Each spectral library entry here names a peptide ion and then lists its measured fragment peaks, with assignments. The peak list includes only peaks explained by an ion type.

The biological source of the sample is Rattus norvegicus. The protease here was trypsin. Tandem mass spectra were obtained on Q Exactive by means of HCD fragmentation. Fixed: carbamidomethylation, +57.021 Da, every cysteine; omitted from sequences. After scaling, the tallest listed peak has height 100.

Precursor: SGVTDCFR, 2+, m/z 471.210
145.061 : 11.38 b2
158.093 : 9.75 y1-NH3
173.128 : 10.22 int. VT-CO
175.119 : 33.67 y1
183.114 : 7.51 int. VT-H2O
201.124 : 9.67 int. VT
226.119 : 15.61 b3-H2O
482.218 : 29.88 y3
597.245 : 27.69 y4
698.290 : 100.00 y5
797.358 : 7.54 y6
854.376 : 6.54 y7
Confidence: secure